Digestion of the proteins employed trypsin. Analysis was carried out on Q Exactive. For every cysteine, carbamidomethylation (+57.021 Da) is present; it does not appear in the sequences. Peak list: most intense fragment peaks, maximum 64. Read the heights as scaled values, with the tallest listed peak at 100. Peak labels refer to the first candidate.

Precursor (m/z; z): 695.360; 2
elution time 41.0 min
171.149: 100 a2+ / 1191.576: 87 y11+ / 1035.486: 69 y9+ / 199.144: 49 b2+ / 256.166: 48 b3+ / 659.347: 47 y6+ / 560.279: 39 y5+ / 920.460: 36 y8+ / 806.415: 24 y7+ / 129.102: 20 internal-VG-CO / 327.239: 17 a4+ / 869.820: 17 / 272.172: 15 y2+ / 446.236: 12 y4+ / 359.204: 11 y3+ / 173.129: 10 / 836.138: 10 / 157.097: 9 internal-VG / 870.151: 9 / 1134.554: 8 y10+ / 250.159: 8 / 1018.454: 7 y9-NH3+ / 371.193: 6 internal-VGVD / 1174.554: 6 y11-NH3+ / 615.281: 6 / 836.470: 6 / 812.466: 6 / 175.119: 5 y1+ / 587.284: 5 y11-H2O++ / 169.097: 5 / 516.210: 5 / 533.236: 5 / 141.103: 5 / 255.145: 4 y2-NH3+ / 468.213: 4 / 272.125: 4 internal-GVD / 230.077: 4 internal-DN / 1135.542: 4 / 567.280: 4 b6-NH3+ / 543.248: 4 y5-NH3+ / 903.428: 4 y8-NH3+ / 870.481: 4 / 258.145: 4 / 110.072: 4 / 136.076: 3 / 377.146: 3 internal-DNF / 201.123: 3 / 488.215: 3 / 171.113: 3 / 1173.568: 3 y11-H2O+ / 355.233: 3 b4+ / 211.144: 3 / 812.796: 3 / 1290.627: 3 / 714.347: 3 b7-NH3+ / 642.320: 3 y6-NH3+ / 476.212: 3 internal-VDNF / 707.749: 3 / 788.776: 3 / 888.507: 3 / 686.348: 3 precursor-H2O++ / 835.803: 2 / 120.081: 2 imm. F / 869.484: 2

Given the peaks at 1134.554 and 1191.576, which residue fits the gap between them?
The residue matching the gap of 57.022 is glycine (G), residue mass 57.021.

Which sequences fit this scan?
VVGVDNFVNSSPR
Est. probability: 99%

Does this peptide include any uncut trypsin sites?
None were missed.